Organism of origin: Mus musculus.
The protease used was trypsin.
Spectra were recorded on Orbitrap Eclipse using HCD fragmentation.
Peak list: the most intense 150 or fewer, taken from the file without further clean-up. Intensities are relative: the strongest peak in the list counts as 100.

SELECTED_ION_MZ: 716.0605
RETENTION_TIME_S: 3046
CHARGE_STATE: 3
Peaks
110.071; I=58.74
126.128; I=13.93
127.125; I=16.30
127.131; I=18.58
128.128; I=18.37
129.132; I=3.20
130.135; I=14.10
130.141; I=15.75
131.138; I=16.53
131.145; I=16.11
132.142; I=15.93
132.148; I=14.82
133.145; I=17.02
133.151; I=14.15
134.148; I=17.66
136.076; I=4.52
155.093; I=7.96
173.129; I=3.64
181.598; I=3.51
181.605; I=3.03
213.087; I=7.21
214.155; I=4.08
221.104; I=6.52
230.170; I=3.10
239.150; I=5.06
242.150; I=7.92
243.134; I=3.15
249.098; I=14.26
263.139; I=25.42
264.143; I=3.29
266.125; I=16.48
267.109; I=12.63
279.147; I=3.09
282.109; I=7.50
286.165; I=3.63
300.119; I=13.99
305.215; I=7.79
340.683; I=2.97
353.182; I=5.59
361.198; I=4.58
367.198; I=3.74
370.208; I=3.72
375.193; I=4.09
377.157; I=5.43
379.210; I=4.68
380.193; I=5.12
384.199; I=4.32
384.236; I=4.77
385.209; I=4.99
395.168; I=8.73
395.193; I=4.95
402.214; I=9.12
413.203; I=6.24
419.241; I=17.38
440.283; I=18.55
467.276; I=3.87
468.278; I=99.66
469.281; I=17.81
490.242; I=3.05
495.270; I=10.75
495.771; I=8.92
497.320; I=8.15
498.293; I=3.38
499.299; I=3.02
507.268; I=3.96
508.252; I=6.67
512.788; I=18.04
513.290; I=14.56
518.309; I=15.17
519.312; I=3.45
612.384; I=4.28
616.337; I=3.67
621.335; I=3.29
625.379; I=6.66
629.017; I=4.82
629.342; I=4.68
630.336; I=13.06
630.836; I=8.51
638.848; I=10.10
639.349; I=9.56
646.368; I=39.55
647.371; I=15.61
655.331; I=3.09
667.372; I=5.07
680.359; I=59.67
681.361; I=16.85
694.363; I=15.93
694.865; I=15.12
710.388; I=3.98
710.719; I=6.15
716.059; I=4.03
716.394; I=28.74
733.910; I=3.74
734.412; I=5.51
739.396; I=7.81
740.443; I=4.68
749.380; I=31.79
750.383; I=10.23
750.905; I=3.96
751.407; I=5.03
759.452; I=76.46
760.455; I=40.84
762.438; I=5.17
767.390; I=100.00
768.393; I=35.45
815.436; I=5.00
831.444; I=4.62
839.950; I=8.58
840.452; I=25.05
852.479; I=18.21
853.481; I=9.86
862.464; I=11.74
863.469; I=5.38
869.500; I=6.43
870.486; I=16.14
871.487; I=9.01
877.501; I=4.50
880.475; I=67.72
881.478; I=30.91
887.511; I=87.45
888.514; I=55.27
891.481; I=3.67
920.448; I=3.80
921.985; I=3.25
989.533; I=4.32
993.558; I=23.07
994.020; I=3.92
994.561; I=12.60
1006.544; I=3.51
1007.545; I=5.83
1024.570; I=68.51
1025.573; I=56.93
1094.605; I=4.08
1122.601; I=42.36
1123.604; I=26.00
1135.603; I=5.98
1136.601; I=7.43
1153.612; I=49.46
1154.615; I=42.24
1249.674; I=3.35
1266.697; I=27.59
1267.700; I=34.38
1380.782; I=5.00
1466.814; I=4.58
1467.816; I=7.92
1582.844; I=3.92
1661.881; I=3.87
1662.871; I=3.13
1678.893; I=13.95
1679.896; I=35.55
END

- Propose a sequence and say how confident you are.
  [TMTpro]-YPDSILEHQIQVRPF, probability 0.99

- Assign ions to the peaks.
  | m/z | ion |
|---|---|
| 110.071 | Imm-H |
| 126.128 | reporter ion |
| 127.125 | reporter ion |
| 127.131 | reporter ion |
| 128.128 | reporter ion |
| 129.132 | reporter ion |
| 130.135 | reporter ion |
| 130.141 | reporter ion |
| 131.138 | reporter ion |
| 131.145 | reporter ion |
| 132.142 | reporter ion |
| 132.148 | reporter ion |
| 133.145 | reporter ion |
| 133.151 | reporter ion |
| 134.148 | reporter ion |
| 136.076 | Imm-Y |
| 213.087 | int PD |
| 214.155 | int QI-CO |
| 242.150 | int QI |
| 243.134 | int LE |
| 249.098 | int EH-H2O |
| 263.139 | y2 |
| 264.143 | y2 M+1 |
| 266.125 | int HQ |
| 267.109 | int EH |
| 282.109 | int PDS-H2O |
| 300.119 | int PDS |
| 305.215 | whole tag |
| 370.208 | int QIQ |
| 377.157 | int EHQ-H2O |
| 379.210 | int HQI |
| 380.193 | int LEH |
| 384.236 | int QVR |
| 395.168 | int EHQ |
| 402.214 | y3-NH3 |
| 413.203 | int PDSI |
| 419.241 | y3 |
| 440.283 | a1 |
| 468.278 | b1 |
| 469.281 | b1 M+1 |
| 497.320 | int IQVR |
| 507.268 | int HQIQ |
| 508.252 | int LEHQ |
| 512.788 | y8(2+) |
| 513.290 | y8(2+) M+1 |
| 518.309 | y4 |
| 519.312 | y4 M+1 |
| 621.335 | b8-H2O(2+) |
| 629.342 | y5-NH3 |
| 630.336 | b8(2+) |
| 630.836 | b8(2+) M+1 |
| 646.368 | y5 |
| 647.371 | y5 M+1 |
| 655.331 | int PDSILE |
| 680.359 | b3 |
| 681.361 | b3 M+1 |
| 694.363 | b9(2+) |
| 694.865 | b9(2+) M+1 |
| 710.388 | prec-NH3(3+) |
| 710.719 | prec-NH3(3+) M+1 |
| 716.059 | prec(3+) |
| 733.910 | y12(2+) |
| 734.412 | y12(2+) M+1 |
| 739.396 | a4 |
| 749.380 | b4-H2O |
| 750.383 | b4-H2O M+1 |
| 750.905 | b10(2+) |
| 751.407 | b10(2+) M+1 |
| 759.452 | y6 |
| 760.455 | y6 M+1 |
| 767.390 | b4 |
| 768.393 | b4 M+1 |
| 831.444 | y14-NH3(2+) |
| 839.950 | y14(2+) |
| 852.479 | a5 |
| 853.481 | a5 M+1 |
| 862.464 | b5-H2O |
| 863.469 | b5-H2O M+1 |
| 870.486 | y7-NH3 |
| 871.487 | y7-NH3 M+1 |
| 880.475 | b5 |
| 881.478 | b5 M+1 |
| 887.511 | y7 |
| 888.514 | y7 M+1 |
| 993.558 | b6 |
| 994.561 | b6 M+1 |
| 1007.545 | y8-NH3 |
| 1024.570 | y8 |
| 1025.573 | y8 M+1 |
| 1094.605 | a7 |
| 1122.601 | b7 |
| 1123.604 | b7 M+1 |
| 1135.603 | y9-H2O |
| 1136.601 | y9-H2O M+1 |
| 1153.612 | y9 |
| 1154.615 | y9 M+1 |
| 1249.674 | y10-NH3 |
| 1266.697 | y10 |
| 1267.700 | y10 M+1 |
| 1466.814 | y12 |
| 1467.816 | y12 M+1 |
| 1678.893 | y14 |

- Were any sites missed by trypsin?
  Count: 0.

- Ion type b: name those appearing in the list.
  b1, b3, b4, b5, b6, b7, b8, b9 and b10.

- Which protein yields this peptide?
  DNA replication licensing factor MCM4 (Mcm4, P49717), residues 248 to 262.

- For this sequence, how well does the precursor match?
  The theoretical m/z is 716.0587, which gives an error of +2.5 ppm.